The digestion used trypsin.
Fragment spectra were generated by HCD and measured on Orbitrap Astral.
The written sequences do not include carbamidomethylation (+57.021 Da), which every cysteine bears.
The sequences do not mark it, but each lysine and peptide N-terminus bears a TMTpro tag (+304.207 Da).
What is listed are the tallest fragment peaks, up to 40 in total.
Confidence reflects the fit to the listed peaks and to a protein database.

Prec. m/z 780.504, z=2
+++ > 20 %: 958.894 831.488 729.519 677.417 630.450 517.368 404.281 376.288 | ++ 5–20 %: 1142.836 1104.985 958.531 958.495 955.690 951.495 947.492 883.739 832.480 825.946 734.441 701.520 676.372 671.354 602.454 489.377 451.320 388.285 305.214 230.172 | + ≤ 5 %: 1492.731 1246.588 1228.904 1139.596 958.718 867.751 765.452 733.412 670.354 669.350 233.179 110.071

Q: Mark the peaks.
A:
305.214  cleaved tag
376.288  a(1)
404.281  b(1)
451.320  y(1)
489.377  a(2)
517.368  b(2)
602.454  a(3)
630.450  b(3)
677.417  y(3)
701.520  a(4)
729.519  b(4)
734.441  y(4)
831.488  y(5)

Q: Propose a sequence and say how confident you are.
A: VLLVPGPEK, high, 99%

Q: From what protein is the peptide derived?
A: Synaptic vesicle membrane protein VAT-1 homolog (VAT1, Q99536), residues 383 to 391.

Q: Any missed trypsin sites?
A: Missed cleavages: none.